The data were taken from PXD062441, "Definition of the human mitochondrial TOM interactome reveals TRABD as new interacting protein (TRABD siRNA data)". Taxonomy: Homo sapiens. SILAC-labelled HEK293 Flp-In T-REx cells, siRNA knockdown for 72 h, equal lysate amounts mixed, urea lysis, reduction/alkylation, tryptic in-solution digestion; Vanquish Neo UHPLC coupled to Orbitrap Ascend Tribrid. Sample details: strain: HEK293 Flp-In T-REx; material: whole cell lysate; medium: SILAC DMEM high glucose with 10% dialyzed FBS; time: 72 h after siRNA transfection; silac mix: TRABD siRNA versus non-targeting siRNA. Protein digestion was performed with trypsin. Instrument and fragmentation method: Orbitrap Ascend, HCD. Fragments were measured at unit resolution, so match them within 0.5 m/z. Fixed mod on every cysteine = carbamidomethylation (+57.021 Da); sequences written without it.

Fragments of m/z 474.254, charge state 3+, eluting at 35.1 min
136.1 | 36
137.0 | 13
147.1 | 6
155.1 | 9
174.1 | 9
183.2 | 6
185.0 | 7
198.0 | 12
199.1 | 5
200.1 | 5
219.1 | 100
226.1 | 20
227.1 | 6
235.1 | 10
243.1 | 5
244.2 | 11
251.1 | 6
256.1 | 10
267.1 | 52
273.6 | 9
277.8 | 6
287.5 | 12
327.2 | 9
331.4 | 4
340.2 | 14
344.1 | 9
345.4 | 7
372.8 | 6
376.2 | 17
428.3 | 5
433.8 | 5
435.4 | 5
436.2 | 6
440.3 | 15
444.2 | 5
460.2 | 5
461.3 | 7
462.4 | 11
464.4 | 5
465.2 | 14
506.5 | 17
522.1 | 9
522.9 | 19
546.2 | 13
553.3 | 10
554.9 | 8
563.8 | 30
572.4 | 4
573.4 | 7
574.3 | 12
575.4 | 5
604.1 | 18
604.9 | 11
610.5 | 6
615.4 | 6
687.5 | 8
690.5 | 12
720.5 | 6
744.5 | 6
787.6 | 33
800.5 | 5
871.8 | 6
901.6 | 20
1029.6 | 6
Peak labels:
mz,ion
155.1,y1
256.1,y2
327.2,y3
440.3,y4
553.3,y5
690.5,y6
787.6,y7
901.6,y8
1029.6,y9
344.1,y9(3+)
563.8,y10(2+)
506.5,y9-H2O(2+)
554.9,y10-H2O(2+)
574.3,b10-H2O(2+)
267.1,a2
136.1,Y immonium
Candidate: YMPQNPHIIATK(+8) - 99%
Chemical formula: C58[13C]6H101N15[15N]2O17S; Calculated mass: 1419.7424 Da; Matched intensity: 37%; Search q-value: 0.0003; Source protein: Histone-binding protein RBBP7 (RBBP7, Q16576); Taxon: Homo sapiens